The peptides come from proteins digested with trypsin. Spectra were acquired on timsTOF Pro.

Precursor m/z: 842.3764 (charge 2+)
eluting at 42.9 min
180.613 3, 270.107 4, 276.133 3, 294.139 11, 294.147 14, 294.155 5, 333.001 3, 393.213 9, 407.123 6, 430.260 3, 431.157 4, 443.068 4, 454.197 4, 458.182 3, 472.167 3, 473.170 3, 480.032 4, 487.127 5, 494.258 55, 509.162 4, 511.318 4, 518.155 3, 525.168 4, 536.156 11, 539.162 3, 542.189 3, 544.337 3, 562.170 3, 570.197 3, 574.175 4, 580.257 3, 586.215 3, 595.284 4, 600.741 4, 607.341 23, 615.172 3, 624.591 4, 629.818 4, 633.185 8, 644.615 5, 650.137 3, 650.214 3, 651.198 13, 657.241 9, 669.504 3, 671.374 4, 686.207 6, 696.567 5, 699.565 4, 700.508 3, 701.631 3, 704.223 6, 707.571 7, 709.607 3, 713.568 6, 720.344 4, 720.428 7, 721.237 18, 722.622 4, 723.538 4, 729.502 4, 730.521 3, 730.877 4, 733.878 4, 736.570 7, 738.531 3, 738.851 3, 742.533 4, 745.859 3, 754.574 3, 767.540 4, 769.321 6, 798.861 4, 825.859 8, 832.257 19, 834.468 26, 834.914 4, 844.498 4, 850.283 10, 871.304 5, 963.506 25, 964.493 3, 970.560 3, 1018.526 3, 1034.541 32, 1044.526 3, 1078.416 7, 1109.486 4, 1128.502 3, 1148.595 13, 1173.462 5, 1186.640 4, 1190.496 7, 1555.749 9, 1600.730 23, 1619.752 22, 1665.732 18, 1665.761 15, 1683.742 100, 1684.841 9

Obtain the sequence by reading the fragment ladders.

The precursor m/z of 842.3764 at charge 2+ translates to a neutral mass of 1682.738 Da.

Series: y; read from: C-terminus; start: water plus a proton (19.018):
y2 294.147: +275.129 = tentatively F + Q, or K + M(+15.99), order unknown
y3 393.213: +99.066 = V
y4 494.258: +101.045 = T
y5 607.341: +113.083 = L/I
y6 720.428: +113.087 = L/I
y7 834.468: +114.040 = N
y8 963.506: +129.038 = E
y9 1034.541: +71.035 = A
y10 1148.595: +114.054 = N
Mass difference, last y ion to MH+: 535.15 = an unresolved gap

b series read N-terminus first; origin at a proton (1.007):
b(n) 407.123: +406.116 = an unresolved gap
b(n) 536.156: +129.033 = E
b(n) 650.214: +114.058 = N
b(n) 721.237: +71.023 = A
b(n) 850.283: +129.046 = E
b(n) 1190.496: +340.213 = an unresolved gap

Reading, N- to C-terminus: [gap 406.116]ENAENLLTV[gap 275.129] (unresolved stretches are given as masses). L is written for L/I.

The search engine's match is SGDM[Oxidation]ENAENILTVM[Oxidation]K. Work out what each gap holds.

406.116 = SGDM[Oxidation] (calculated 406.116)
275.129 = M[Oxidation]K (calculated 275.130)
Its calculated mass is 1682.749 Da, and the precursor gives 1682.738.

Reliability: secure
Assigned peaks: 294.147 [y2], 393.213 [y3], 407.123 [b4], 430.260 [y4-CH4SO], 472.167 [b5-CH4SO], 494.258 [y4], 518.155 [b5-H2O], 536.156 [b5], 607.341 [y5], 633.185 [b6-NH3], 650.214 [b6], 657.241 [b7-CH4SO], 704.223 [b7-NH3], 720.428 [y6], 721.237 [b7], 798.861 [y14++], 832.257 [b8-H2O], 834.468 [y7], 850.283 [b8], 963.506 [y8], 1034.541 [y9], 1148.595 [y10], 1173.462 [b11-NH3], 1190.496 [b11], 1683.742 [precursor]